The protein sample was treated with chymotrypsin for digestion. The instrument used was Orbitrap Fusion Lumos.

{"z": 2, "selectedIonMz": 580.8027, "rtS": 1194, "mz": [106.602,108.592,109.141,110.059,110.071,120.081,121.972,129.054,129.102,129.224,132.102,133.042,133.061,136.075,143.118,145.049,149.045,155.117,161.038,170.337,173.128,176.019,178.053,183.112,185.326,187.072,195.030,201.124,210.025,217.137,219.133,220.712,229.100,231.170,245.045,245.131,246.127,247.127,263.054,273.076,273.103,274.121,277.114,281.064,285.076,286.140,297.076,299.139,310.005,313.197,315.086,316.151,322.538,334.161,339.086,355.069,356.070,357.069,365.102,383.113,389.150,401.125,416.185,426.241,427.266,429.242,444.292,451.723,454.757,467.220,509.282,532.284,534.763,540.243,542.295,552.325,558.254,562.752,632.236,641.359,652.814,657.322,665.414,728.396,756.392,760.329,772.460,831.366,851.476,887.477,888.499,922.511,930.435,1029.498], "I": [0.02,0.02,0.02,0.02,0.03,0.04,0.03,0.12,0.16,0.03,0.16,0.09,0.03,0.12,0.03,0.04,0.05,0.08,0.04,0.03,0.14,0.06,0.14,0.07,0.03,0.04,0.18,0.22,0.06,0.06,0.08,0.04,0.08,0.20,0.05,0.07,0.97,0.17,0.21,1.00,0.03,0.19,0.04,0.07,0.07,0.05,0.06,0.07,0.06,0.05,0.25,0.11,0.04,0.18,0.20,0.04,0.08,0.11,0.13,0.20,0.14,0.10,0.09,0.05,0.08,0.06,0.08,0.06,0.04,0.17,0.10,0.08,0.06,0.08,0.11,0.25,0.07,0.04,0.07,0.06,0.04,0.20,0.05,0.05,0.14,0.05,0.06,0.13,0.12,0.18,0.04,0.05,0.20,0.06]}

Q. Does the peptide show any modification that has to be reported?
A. Yes, record carbamidomethylation on C1 and deamidation on N4.

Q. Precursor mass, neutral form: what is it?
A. Computed: 1159.591 Da. Method: (m/z − 1.00728) × 2.

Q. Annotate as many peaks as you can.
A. 132.102 (y1 +L), 231.170 (y2 +V), 772.460 (y8), 887.477 (y9 +D), 274.121 (b2 +C[Carbamidomethyl]L), 389.150 (b3 +D), 632.236 (b6 +N[Deamidated]GA), 760.329 (b7 +K), 831.366 (b8 +A), 416.185 (b8++), 930.435 (b9 +V), 1029.498 (b10 +V), 133.042 (a1), 246.127 (a2)

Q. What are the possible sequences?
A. C[Carbamidomethyl]LDN[Deamidated]GAKAVVL [95%]

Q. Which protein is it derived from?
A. Phosphoglycerate kinase 2 (PGK2, P07205), residues 50 to 60.

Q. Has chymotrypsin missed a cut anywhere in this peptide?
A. 1, on the C-terminal side of L2.